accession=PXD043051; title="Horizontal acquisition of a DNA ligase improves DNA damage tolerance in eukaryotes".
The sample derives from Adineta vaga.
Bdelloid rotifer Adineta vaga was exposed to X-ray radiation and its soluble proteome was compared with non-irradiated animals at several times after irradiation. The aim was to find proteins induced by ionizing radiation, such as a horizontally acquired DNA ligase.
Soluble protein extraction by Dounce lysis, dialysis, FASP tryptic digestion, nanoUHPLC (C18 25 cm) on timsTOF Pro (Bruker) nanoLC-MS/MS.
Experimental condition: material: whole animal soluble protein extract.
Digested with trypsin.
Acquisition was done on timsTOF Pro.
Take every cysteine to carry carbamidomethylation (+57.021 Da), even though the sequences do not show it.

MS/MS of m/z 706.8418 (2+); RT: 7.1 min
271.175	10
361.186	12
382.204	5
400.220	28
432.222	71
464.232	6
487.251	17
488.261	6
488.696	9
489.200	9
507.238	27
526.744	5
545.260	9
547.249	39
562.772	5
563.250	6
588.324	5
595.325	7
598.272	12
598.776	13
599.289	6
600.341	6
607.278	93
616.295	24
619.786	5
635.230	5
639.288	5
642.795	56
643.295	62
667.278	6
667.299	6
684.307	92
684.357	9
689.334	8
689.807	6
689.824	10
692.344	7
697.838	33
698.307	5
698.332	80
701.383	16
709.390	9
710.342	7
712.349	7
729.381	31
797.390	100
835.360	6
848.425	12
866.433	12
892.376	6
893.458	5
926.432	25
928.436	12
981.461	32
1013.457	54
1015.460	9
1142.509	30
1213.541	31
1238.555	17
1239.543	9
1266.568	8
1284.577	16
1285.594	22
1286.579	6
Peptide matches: {"KAAESELHDAADR": "99%"}
Formula: C57H93N19O23; Theoretical neutral mass: 1411.6692 Da; Precursor error: -0.1 ppm; Explained intensity: 82%; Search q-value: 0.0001; Observed mass: 1411.669 Da; Order not shown by the fragments: A11-D12
Labelled peaks:
271.175	10 b3
361.186	12 y3
382.204	5 b4-H2O
400.220	28 b4
432.222	71 y4
464.232	6 n/a
487.251	17 b5
488.261	6 n/a
488.696	9 n/a
489.200	9 n/a
507.238	27 y9++
526.744	5 b10++
545.260	9 n/a
547.249	39 y5
562.772	5 n/a
563.250	6 y10-NH3++
588.324	5 n/a
595.325	7 n/a
598.272	12 b6-H2O
598.776	13 n/a
599.289	6 n/a
600.341	6 n/a
607.278	93 y11++
616.295	24 b6
619.786	5 b12++
635.230	5 n/a
639.288	5 n/a
642.795	56 y12++
643.295	62 y12++ iso1
667.278	6 y6-NH3
667.299	6 n/a
684.307	92 y6
684.357	9 n/a
689.334	8 n/a
689.807	6 n/a
689.824	10 n/a
692.344	7 n/a
697.838	33 p-H2O++
698.307	5 n/a
698.332	80 p-NH3++
701.383	16 a7
709.390	9 n/a
710.342	7 n/a
712.349	7 b7-NH3
729.381	31 b7
797.390	100 y7
835.360	6 n/a
848.425	12 b8-H2O
866.433	12 b8
892.376	6 n/a
893.458	5 n/a
926.432	25 y8
928.436	12 n/a
981.461	32 b9
1013.457	54 y9
1015.460	9 n/a
1142.509	30 y10
1213.541	31 y11
1238.555	17 b12
1239.543	9 n/a
1266.568	8 y12-H2O
1284.577	16 y12
1285.594	22 n/a
1286.579	6 n/a